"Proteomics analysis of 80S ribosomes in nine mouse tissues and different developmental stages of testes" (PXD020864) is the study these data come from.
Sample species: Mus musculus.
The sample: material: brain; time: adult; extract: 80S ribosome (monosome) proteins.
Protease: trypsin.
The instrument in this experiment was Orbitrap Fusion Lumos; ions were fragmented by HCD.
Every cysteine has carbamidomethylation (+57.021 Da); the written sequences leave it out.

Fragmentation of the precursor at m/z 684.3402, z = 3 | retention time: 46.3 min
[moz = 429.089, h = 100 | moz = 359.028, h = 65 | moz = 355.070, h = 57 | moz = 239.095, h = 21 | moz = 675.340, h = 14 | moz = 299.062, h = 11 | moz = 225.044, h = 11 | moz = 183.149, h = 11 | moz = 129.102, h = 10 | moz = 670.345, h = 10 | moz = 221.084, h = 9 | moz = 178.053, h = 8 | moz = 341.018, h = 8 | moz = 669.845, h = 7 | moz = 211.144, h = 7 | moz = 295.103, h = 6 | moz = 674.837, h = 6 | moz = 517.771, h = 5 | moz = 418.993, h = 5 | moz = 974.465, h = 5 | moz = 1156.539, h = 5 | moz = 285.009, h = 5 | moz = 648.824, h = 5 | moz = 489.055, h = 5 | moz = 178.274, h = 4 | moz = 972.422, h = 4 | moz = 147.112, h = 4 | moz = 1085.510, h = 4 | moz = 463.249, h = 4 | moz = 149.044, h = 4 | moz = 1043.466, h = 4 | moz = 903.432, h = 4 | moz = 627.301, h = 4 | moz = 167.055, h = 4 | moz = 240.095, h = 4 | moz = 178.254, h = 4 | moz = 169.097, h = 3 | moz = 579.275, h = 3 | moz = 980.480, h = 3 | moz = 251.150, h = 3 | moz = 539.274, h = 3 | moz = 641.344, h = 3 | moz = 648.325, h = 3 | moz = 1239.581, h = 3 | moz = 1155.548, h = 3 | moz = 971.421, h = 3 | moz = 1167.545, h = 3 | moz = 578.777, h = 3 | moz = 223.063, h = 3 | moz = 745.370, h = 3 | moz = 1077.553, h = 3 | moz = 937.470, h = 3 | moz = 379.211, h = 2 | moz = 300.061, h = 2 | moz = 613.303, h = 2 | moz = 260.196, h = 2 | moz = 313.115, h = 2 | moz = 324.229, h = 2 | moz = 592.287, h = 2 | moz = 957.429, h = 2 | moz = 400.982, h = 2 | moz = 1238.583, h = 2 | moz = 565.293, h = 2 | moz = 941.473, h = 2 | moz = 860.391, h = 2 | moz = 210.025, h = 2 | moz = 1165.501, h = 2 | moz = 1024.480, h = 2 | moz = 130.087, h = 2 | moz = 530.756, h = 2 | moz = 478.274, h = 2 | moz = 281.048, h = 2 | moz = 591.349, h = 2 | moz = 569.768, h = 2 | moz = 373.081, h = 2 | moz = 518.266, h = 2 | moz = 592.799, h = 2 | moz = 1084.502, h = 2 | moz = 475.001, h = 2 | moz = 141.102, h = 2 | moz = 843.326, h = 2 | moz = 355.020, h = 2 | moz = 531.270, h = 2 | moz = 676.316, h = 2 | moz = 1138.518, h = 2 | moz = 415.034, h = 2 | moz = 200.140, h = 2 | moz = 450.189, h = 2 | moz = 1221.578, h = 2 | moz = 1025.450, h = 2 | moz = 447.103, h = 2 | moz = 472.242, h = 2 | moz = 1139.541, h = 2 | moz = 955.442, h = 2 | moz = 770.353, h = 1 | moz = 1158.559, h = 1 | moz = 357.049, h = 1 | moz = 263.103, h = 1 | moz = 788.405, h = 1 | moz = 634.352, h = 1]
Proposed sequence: LHQVYFDAPSCVK(+43.01)GGTTK (0.40); alternatively something else (0.60)
Measured neutral mass: 2049.999 Da
Fragment assignments: 147.11 (y(1)), 463.25 (y(5)), 634.35 (y(6)), 980.48 (y(9)), 1077.55 (y(10)), 539.27 (y(10)(2+)), 251.15 (b(2)), 379.21 (b(3)), 478.27 (b(4)), 641.34 (b(5)), 788.41 (b(6)), 903.43 (b(7)), 974.47 (b(8)), 1158.56 (b(10)), 129.10 (y(1)-18), 130.09 (y(1)-17), 530.76 (y(10)-17(2+)), 957.43 (b(8)-17)